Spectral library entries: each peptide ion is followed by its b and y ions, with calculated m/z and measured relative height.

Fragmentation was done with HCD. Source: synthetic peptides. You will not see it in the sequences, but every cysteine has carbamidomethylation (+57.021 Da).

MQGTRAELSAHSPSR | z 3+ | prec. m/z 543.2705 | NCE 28
175.119 ... 65 y1
260.106 ... 151 b2
292.151 ... 416 y5^2
317.128 ... 23 b3
327.670 ... 119 y6^2
359.204 ... 284 y3
371.186 ... 88 y7^2
387.682 ... 58 b7^2
427.728 ... 216 y8^2
444.224 ... 46 b8^2
446.236 ... 579 y4
487.740 ... 60 b9^2
583.295 ... 416 y5
591.788 ... 280 b11^2
635.304 ... 255 b12^2
645.314 ... 24 b6
654.332 ... 118 y6
684.853 ... 999 y13^2
727.346 ... 37 b14^2
741.364 ... 175 y7
748.882 ... 488 y14^2
774.356 ... 182 b7
887.440 ... 62 b8
974.472 ... 83 b9
1045.510 ... 352 b10

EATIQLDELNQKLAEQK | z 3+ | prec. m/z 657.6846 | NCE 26
147.113 ... 17 y1
201.087 ... 70 b2
275.171 ... 47 y2
302.135 ... 87 b3
404.214 ... 19 y3
415.219 ... 21 b4
422.748 ... 3 y7^2
475.251 ... 46 y4
479.769 ... 42 y8^2
536.311 ... 41 y9^2
543.277 ... 6 b5
588.335 ... 33 y5
600.833 ... 96 y10^2
656.361 ... 5 b6
658.346 ... 452 y11^2
714.888 ... 734 y12^2
778.918 ... 999 y13^2
835.460 ... 209 y14^2
844.489 ... 14 y7
885.983 ... 235 y15^2
912.971 ... 4 b16^2
921.502 ... 16 y16^2
958.532 ... 36 y8
1071.616 ... 13 y9
1200.658 ... 5 y10
1315.685 ... 17 y11
1428.769 ... 5 y12

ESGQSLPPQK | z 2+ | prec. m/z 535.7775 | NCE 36
147.113 ... 67 y1
217.082 ... 19 b2
275.171 ... 30 y2
372.224 ... 188 y3
469.277 ... 999 y4
582.361 ... 62 y5
669.393 ... 130 y6
797.452 ... 7 y7
854.473 ... 53 y8
924.442 ... 5 b9
941.505 ... 5 y9

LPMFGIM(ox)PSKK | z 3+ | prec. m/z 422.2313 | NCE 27
147.113 ... 72 y1
211.144 ... 73 b2
230.150 ... 120 y4^2
275.208 ... 64 y2
303.668 ... 54 y5^2
342.185 ... 7 b3
360.210 ... 8 y6^2
362.240 ... 75 y3
388.720 ... 21 y7^2
459.293 ... 999 y4
462.255 ... 144 y8^2
527.775 ... 129 y9^2
546.274 ... 268 b5
576.301 ... 390 y10^2
606.328 ... 90 y5
659.359 ... 162 b6
719.412 ... 13 y6
776.433 ... 97 y7
806.394 ... 14 b7
923.502 ... 111 y8
1054.542 ... 24 y9

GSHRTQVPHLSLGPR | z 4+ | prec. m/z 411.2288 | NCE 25
145.061 ... 51 b2
175.119 ... 34 y1
219.614 ... 26 b4^2
265.158 ... 57 y5^2
272.172 ... 52 y2
321.700 ... 111 y6^2
329.193 ... 276 y3
334.167 ... 292 b6^2
334.174 ... 292 b9^3
371.869 ... 122 b10^3
383.701 ... 132 b7^2
390.230 ... 34 y7^2
400.879 ... 320 b11^3
402.231 ... 134 y11^3
432.228 ... 180 b8^2
438.756 ... 58 y8^2
442.277 ... 397 y4
454.265 ... 71 y12^3
499.951 ... 480 y13^3
500.757 ... 852 b9^2
528.962 ... 38 y14^3
529.309 ... 999 y5
557.299 ... 27 b10^2
600.815 ... 43 b11^2
642.393 ... 158 y6
766.395 ... 161 b7
876.505 ... 31 y8